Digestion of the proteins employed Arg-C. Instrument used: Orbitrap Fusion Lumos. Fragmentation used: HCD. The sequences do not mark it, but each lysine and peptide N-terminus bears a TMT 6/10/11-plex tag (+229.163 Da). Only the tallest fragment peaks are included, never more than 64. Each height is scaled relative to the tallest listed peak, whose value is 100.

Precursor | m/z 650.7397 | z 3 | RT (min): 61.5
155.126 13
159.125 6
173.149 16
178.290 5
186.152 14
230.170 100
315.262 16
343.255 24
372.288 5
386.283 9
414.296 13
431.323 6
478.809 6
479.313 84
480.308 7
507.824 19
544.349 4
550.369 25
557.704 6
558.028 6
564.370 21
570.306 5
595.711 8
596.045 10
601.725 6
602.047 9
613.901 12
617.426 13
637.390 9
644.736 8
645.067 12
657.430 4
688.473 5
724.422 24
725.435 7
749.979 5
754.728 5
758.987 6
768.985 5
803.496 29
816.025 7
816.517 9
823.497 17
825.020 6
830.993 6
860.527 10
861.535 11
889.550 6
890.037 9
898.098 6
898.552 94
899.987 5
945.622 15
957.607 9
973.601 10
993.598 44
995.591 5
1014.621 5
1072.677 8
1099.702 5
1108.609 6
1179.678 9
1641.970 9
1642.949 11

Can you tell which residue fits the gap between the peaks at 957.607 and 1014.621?
For a gap of 57.014, the match is glycine (G), with residue mass 57.021.

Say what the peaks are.
mz,ion
637.39,y_3 +KNF
724.42,y_4 +S
823.50,y_5 +V
993.60,y_7 +GI
1108.61,y_8 +D
1179.68,y_9 +A
343.26,b_1 +L
414.30,b_2 +A
386.28,b_3++ +K
957.61,b_5 +AD
479.31,b_5++
1014.62,b_6 +G
507.82,b_6++
564.37,b_7++ +I
613.90,b_8++ +V
315.26,a_1
644.74,precursor-H2O+++
645.07,precursor-NH3+++
230.17,intact tag

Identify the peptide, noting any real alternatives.
1) LAKADGIVSKNF | very strong, 99%

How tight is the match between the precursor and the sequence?
The m/z should be 650.7379 in theory, so the error is +2.8 ppm.